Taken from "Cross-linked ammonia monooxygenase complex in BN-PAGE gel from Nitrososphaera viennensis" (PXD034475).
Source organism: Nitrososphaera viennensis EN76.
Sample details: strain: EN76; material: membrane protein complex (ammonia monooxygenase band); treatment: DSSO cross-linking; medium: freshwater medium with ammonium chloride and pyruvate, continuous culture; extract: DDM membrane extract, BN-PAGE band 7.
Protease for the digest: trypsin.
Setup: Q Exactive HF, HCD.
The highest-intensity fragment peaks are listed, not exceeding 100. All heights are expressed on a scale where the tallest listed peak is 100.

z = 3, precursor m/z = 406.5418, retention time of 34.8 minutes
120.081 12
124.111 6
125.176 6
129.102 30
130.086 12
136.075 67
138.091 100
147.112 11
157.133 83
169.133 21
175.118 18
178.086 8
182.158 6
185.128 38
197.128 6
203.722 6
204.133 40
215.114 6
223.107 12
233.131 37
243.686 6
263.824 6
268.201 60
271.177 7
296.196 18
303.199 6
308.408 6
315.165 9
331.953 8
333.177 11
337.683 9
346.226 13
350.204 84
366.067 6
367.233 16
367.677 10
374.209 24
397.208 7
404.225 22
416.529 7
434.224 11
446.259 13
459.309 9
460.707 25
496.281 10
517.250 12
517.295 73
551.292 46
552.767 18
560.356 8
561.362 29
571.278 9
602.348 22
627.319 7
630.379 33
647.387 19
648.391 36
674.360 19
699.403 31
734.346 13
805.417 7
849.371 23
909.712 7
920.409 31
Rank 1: LALADYHASEK
Reliability: 99%
Other candidates: n/a
Modified residues: none | Chemical formula: C54H84N14O18 | Monoisotopic mass: 1216.6088 Da | Error: -4.3 ppm | Matched intensity: 29% | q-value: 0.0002 | Organism: Nitrososphaera viennensis | Precursor neutral mass: 1216.604 Da | Residues the ladder does not order: A8-E10
Interpreted peaks: 147.112: y_1, 434.224: y_4, 571.278: y_5, 734.346: y_6, 367.677: y_6^2, 849.371: y_7, 920.409: y_8, 460.707: y_8^2, 517.250: y_9^2, 552.767: y_10^2, 185.128: b_2, 129.102: y_1-H2O, 130.086: y_1-NH3, 157.133: a_2, 136.075: immonium Y